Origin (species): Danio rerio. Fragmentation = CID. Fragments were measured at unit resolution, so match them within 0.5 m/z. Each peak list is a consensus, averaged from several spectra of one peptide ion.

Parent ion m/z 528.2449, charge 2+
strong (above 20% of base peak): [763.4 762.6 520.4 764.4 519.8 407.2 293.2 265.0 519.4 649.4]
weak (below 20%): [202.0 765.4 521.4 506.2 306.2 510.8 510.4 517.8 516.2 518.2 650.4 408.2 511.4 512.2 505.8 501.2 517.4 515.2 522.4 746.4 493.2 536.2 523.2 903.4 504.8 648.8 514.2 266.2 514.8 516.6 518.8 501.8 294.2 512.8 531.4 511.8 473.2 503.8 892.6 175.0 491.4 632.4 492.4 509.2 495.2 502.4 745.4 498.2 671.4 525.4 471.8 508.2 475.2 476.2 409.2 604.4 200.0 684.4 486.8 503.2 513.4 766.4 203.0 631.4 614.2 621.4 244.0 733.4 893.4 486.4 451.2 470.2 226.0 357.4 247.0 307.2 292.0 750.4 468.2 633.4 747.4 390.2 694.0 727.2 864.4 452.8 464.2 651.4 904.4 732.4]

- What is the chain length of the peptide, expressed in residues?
  The peptide has 8 residues.

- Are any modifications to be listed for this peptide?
  No, nothing to report.

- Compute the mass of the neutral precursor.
  Neutral mass: 1054.475 Da; formula: (m/z − 1.00728) × 2.

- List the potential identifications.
  1. YENELTMR (0.99)

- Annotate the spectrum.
  763.4 is y6, 520.4 is y4, 764.4 is y6 13C, 407.2 is y3 or b3, 293.2 is b2, 519.4 is parent-H2O(2+), 649.4 is y5, 521.4 is y4 13C, 306.2 is y2, 518.2 is b4-H2O, 650.4 is y5 13C, 746.4 is y6-NH3, 536.2 is b4, 745.4 is y6-H2O, 750.4 is b6, 747.4 is y6-NH3 13C, 864.4 is b7-NH3, 732.4 is b6-H2O

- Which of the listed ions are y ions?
  y2, y4, y5 and y6.

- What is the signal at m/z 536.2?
  You are looking at b4 at m/z 536.2, which corresponds to the first 4 residues (YENE), charge 1+.

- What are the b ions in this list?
  b2, b4 and b6.